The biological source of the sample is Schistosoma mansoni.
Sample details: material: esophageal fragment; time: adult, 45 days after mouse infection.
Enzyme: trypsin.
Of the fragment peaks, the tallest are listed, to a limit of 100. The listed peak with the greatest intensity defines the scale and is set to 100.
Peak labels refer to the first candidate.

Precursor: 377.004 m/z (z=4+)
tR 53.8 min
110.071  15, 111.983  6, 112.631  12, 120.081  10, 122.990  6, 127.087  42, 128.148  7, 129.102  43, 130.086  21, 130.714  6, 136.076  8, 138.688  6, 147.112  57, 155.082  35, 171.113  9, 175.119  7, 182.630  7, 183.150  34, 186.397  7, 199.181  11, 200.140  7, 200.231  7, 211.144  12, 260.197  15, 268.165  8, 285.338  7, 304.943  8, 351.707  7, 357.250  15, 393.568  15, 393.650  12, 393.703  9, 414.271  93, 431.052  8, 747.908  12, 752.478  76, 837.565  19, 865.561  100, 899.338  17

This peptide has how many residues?
Residues: 14.

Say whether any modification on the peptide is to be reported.
No, there is none to report.

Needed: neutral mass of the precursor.
A neutral mass of 1503.987 Da follows from (m/z − 1.00728) × 4.

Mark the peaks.
b(8): 865.561
y(4): 414.271
b(7): 752.478
y(1): 147.112
y(1)-H2O: 129.102
internal GP-CO: 127.087
internal GP: 155.082
internal PL-CO: 183.150
y(1)-NH3: 130.086
a(8): 837.565
y(3): 357.250
y(2): 260.197
internal PL: 211.144
b(2): 171.113
internal LGP: 268.165

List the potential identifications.
1. IGSKRPLLLLGPLK (very high)

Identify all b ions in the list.
b2, b7 and b8.

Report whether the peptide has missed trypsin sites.
Yes; the enzyme missed 1, after K4.

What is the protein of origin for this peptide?
PwLAP aminopeptidase (M17 family) (A0A5K4F847), residues 133 to 146; the same sequence is also encoded elsewhere (other genes: 2).

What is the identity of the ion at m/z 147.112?
That peak, m/z 147.112, is y(1): the last residue (K), charge 1+.